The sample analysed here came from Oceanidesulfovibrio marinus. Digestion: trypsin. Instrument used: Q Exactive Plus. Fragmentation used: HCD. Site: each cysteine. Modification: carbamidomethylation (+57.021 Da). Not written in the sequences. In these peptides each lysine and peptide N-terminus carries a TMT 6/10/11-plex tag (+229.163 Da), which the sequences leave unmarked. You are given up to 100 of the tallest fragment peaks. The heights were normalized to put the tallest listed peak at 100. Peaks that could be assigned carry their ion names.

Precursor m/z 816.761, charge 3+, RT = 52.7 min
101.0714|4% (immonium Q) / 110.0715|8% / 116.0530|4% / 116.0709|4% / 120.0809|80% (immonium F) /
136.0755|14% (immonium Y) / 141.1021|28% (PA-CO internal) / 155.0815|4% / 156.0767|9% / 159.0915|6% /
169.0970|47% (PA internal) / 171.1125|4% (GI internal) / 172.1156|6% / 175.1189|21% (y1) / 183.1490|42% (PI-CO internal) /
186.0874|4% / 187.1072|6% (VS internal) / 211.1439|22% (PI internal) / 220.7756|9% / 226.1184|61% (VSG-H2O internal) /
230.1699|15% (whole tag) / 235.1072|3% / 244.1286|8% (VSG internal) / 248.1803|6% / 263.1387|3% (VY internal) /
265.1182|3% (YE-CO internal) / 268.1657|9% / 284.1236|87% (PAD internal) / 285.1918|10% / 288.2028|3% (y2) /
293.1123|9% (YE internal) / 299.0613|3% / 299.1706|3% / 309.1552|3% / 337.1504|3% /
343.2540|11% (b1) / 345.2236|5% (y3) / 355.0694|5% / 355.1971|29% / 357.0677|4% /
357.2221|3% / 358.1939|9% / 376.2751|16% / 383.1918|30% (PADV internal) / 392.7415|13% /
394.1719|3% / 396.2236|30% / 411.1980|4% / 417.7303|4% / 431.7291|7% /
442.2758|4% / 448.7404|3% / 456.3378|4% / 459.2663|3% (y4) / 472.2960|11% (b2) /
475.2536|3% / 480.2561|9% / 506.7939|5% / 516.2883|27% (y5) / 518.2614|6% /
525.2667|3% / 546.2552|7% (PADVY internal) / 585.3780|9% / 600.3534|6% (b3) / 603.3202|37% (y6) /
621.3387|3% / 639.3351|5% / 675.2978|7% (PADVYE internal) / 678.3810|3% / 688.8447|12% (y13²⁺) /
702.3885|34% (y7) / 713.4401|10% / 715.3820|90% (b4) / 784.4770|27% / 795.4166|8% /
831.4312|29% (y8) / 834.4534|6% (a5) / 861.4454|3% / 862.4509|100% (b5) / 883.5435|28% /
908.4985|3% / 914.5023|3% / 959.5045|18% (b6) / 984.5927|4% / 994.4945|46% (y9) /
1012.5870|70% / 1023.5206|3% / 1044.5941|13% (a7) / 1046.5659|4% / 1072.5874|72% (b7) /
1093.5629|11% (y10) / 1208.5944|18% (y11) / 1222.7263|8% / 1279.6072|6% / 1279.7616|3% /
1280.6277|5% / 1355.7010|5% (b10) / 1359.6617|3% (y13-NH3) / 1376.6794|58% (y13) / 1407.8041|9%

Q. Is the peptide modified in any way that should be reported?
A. No.

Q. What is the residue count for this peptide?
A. 20 residues long.

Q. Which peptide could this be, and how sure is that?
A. LEQDFPIPADVYEVSGNGIR, probability 99%

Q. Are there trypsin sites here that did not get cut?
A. Zero missed sites.